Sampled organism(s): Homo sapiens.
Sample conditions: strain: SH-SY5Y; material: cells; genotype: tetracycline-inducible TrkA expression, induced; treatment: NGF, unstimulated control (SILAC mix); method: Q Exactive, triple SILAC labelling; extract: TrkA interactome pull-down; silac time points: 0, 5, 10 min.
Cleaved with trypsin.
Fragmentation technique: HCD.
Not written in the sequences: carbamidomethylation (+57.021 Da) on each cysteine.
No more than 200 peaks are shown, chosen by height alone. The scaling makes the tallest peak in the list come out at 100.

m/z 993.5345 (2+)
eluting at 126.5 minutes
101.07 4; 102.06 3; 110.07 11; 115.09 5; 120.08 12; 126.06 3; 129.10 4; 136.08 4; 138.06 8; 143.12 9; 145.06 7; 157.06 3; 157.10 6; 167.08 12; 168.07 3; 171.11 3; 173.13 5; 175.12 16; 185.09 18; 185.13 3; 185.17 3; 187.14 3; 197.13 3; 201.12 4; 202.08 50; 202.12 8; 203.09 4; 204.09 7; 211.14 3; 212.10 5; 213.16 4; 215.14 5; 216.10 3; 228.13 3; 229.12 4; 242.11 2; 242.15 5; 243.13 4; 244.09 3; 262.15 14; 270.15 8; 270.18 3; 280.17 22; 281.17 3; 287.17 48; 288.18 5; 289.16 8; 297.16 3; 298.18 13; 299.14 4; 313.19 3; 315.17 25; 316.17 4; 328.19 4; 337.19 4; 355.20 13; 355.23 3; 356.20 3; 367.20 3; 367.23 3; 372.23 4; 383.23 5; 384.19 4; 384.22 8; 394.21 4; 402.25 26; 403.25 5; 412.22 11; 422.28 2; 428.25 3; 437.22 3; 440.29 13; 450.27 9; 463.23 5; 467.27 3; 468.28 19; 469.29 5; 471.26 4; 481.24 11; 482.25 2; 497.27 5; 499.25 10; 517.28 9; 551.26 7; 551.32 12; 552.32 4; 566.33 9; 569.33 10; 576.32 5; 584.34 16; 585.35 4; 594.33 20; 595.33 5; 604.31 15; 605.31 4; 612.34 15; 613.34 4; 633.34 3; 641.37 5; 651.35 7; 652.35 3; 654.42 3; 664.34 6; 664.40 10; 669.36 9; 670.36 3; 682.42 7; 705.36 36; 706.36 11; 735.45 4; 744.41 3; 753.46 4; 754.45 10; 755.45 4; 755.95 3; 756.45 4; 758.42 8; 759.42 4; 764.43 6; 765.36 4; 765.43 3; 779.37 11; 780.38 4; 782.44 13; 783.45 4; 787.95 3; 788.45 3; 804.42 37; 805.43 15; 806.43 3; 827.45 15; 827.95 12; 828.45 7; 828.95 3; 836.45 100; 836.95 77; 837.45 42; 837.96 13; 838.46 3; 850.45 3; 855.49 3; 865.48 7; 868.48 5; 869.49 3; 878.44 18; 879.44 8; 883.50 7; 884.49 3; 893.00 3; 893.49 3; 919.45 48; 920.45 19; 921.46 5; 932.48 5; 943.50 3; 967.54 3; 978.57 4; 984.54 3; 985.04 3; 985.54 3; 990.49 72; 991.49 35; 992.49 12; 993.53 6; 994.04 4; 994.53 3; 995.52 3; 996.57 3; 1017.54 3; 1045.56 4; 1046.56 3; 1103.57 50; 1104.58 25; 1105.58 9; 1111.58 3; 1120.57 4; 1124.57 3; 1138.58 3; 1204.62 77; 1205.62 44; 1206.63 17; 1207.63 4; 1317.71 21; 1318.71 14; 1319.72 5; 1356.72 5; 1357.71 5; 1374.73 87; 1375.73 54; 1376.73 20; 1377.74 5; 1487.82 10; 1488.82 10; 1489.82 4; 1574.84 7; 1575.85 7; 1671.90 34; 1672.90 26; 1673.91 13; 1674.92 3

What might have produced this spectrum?
1. SGGLPSLGLTLAN[Deamidated]VTSDLNR [almost certain]

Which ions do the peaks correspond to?
internal GL-CO (143.12); b2 (145.06); internal PS-CO (157.10); internal PS-H2O (167.08); internal GL (171.11); internal SL-CO (173.13); y1 (175.12); internal PS (185.09); internal LA (185.13); internal LT-CO (187.14); internal LT-H2O (197.13); internal SL (201.12); b3 (202.08); b3+i (203.09); internal LP (211.14); internal LT (215.14); internal LN (228.13); internal DL (229.12); internal LPS-H2O (280.17); internal LPS-H2O+i (281.17); a4 (287.17); a4+i (288.18); y2 (289.16); b4-H2O (297.16); internal LPS (298.18); b4 (315.17); b4+i (316.17); internal GLPS (355.20); internal GLPS+i (356.20); a5 (384.22); b5-H2O (394.21); y3 (402.25); y3+i (403.25); b5 (412.22); internal PSLGL (468.28); internal PSLGL+i (469.29); a6 (471.26); b6-H2O (481.24); b6-H2O+i (482.25); b6 (499.25); y4 (517.28); internal PSLGLT (569.33); a7 (584.34); a7+i (585.35); b7-H2O (594.33); b7-H2O+i (595.33); y5 (604.31); y5+i (605.31); b7 (612.34); b7+i (613.34); a8 (641.37); b8-H2O (651.35); b8-H2O+i (652.35); b8 (669.36); b8+i (670.36); y6 (705.36); y6+i (706.36); y14²⁺ (744.41); a9 (754.45); a9+i (755.45); b9-H2O (764.43); b9-H2O+i (765.43); b9 (782.44); b9+i (783.45); y7 (804.42); y7+i (805.43); y7+2i (806.43); y16-H2O²⁺ (827.45); y16-H2O²⁺+i (827.95); y16-H2O²⁺+2i (828.45); y16-H2O²⁺+3i (828.95); y16²⁺ (836.45); y16²⁺+i (836.95); y16²⁺+2i (837.45); y16²⁺+3i (837.96); a10 (855.49); b10-H2O (865.48); b10 (883.50); b10+i (884.49); y17²⁺ (893.00); y17²⁺+i (893.49); y8 (919.45); y8+i (920.45); y8+2i (921.46); b11-H2O (978.57); p-H2O²⁺ (984.54); p-H2O²⁺+i (985.04); p-H2O²⁺+2i (985.54); y9 (990.49); y9+i (991.49); y9+2i (992.49); p²⁺ (993.53); p²⁺+i (994.04); b11 (996.57); y10 (1103.57); y10+i (1104.58); y10+2i (1105.58); y11 (1204.62); y11+i (1205.62); y11+2i (1206.63); y11+3i (1207.63); y12 (1317.71); y12+i (1318.71); y12+2i (1319.72); y13-H2O (1356.72); y13-H2O+i (1357.71); y13 (1374.73); y13+i (1375.73); y13+2i (1376.73); y13+3i (1377.74); y14 (1487.82); y14+i (1488.82); y14+2i (1489.82); y15 (1574.84); y15+i (1575.85); y16 (1671.90); y16+i (1672.90); y16+2i (1673.91); y16+3i (1674.92)

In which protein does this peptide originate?
High affinity nerve growth factor receptor (NTRK1, P04629), residues 241 to 260.